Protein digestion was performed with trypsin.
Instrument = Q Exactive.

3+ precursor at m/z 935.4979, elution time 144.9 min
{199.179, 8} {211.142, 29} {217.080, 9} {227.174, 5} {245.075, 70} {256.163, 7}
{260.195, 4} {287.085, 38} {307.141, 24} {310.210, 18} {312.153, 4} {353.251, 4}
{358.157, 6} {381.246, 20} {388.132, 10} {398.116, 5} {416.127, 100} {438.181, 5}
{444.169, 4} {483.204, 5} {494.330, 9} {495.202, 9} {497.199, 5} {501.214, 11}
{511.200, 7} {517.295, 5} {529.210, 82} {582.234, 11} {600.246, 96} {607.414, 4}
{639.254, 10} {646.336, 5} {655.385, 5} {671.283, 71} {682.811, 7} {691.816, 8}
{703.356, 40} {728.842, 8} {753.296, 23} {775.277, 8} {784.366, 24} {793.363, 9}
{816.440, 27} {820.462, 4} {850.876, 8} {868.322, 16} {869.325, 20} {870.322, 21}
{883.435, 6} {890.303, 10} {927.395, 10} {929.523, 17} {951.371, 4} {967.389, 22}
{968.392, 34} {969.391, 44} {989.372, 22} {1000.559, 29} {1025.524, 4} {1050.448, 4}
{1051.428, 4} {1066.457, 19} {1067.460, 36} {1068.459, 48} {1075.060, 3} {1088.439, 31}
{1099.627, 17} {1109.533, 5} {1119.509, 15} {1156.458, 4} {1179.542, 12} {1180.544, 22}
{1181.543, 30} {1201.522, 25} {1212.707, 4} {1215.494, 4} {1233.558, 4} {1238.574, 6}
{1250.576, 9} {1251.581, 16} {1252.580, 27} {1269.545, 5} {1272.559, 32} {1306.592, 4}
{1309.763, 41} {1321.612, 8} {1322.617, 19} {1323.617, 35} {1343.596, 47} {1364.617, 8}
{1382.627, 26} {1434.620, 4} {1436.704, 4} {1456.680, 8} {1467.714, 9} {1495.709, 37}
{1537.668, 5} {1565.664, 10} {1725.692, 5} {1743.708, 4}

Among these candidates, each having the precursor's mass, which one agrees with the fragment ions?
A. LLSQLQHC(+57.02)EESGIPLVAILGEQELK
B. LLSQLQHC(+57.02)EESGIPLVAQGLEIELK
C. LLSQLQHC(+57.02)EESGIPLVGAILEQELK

Answer A: LLSQLQHC(+57.02)EESGIPLVAILGEQELK.

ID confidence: very strong
Explained peaks: a2 at 199.179; b2 at 227.174; y2 at 260.195; y4 at 517.295; y5 at 646.336; y12 2+ at 655.385; b12-H2O 2+ at 682.811; b12 2+ at 691.816; y6 at 703.356; y7 at 816.440; b7 at 820.462; y8 at 929.523; y9 at 1000.559; y10 at 1099.627; b9 at 1109.533; y11 at 1212.707; b10 at 1238.574; y12 at 1309.763; b12-H2O at 1364.617; b12 at 1382.627; a13 at 1467.714; b13 at 1495.709